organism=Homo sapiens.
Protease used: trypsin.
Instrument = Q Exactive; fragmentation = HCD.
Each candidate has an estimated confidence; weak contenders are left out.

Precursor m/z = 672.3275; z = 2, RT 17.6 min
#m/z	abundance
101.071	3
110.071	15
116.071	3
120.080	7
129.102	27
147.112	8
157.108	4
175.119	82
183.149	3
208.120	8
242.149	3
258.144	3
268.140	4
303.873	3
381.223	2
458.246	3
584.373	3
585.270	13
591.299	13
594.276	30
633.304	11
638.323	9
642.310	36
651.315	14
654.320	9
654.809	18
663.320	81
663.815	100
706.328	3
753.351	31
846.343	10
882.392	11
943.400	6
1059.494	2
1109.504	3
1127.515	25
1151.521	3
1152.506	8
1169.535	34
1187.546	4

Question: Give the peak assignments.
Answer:
y1 +R 175.119
y4 +EMR 591.299
y5 +D 706.328
b2 +(-17.03)-QR 268.140
b3 +L 381.223
b5 +QE 638.323
b6 +D 753.351
b7 +E 882.392
b9 +MR 1169.535
b9 2+ 585.270
y1-H2O 157.108
y8-NH3 1059.494
b9-H2O 1151.521
b9-NH3 1152.506
precursor-H2O 2+ 663.320
precursor-NH3 2+ 663.815
int LQ 242.149
Imm-Q 101.071

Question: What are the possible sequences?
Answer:
#1 (-17.03)-QRLQEDEMRR - 0.99

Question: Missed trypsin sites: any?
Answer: The sequence shows 2: after R2 and R9.